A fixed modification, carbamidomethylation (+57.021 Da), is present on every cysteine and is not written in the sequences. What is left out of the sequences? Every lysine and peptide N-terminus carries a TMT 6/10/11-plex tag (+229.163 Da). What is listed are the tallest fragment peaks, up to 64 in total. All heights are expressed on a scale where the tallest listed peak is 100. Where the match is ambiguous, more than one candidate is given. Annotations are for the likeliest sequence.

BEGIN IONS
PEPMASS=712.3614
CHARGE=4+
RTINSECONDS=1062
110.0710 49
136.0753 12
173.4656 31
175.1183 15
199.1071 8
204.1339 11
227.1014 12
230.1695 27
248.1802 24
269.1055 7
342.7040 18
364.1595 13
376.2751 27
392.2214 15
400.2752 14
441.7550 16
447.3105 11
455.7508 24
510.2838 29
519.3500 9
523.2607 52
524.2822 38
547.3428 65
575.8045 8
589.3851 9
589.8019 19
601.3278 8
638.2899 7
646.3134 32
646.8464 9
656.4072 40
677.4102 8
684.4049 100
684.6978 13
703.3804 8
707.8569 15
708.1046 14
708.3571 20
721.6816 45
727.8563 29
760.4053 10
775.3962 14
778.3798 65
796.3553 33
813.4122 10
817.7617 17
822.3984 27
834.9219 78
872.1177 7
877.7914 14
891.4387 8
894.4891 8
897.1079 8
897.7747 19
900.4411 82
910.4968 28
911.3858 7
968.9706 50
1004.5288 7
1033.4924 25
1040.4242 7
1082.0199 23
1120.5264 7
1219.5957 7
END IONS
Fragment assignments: [(110.07, "Imm-H"), (136.08, "Imm-Y"), (175.12, "y1"), (199.11, "int PE-CO"), (227.10, "int PE"), (230.17, "cleaved tag"), (269.11, "int HM"), (342.70, "b4(2+)"), (364.16, "int HPE"), (400.28, "b2"), (455.75, "b6(2+)"), (519.35, "a3"), (523.26, "y4"), (524.28, "b7(2+)"), (547.34, "b3"), (589.80, "b8(2+)"), (638.29, "y5"), (646.31, "y15(3+)"), (656.41, "a4"), (684.40, "b4"), (707.86, "parent-H2O(4+)"), (708.10, "parent-NH3(4+)"), (708.36, "parent-NH3(4+) iso1"), (721.68, "y17(3+)"), (727.86, "y11(2+)"), (775.40, "b17(3+)"), (778.38, "y12(2+)"), (796.36, "y7"), (813.41, "b18(3+)"), (834.92, "y13(2+)"), (891.44, "b20(3+)"), (900.44, "y14(2+)"), (910.50, "b6"), (911.39, "y8"), (968.97, "y15(2+)"), (1033.49, "y16(2+)"), (1040.42, "y9"), (1082.02, "y17(2+)")]
Top candidate: GLFHPEHMITGKEDASN[Deamidated]NYAR
Posterior probability: 98%
Mods: deamidation on N17
Calculated monoisotopic mass: 2845.4223 Da
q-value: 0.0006
Protein: Tubulin alpha chain (CTHT_0015250, G0S1Y1)
Position in protein: 85-105
Protein's organism: Chaetomium thermophilum
Residues the ladder does not order: G1-L2, G11-K12, A15-S16, Y19-A20

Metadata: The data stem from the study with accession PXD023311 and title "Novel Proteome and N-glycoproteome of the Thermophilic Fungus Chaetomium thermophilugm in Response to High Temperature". The sample was taken from Thermochaetoides thermophila. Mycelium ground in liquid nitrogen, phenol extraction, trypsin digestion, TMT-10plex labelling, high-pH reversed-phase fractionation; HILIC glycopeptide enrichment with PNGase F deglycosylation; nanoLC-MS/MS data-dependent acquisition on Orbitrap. The sample: strain: CGMCC 3.17990; material: mycelium; medium: CCM medium; time: 3 days growth; temperature: 30, 50 and 55 °C mixed in one TMT set; fraction: 18. The protein sample was treated with trypsin for digestion. The mass spectrometer used was Q Exactive Plus, with HCD as the fragmentation method.